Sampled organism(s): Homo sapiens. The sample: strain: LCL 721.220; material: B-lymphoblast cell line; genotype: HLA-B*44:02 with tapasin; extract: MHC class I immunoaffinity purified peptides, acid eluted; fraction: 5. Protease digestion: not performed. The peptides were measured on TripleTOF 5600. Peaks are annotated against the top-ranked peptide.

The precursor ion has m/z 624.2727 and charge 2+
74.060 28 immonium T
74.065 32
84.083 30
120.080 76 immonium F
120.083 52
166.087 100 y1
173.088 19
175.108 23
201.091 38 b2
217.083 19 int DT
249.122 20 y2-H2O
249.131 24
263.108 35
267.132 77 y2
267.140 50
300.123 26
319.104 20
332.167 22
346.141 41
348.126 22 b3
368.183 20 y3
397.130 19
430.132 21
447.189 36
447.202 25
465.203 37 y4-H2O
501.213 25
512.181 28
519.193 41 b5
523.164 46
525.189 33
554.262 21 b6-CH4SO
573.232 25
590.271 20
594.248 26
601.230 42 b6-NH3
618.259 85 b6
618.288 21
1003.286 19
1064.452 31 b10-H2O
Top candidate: AEM(ox)NGVFDTTF
Confidence: near certain
Next best: nothing close
Modifications: oxidation on M3 | Formula: C54H78N12O20S | Calculated mass: 1246.5176 Da | Precursor mass error: +10.6 ppm | Cleavages seen: 7 of 10 | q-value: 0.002 | Protein match: Mitotic checkpoint serine/threonine-protein kinase BUB1 beta (BUB1B, O60566) | Residues: 1017-1027 | Taxon: Homo sapiens | Residues whose order the peaks leave open: A1-E2, N4-G5, F7-D8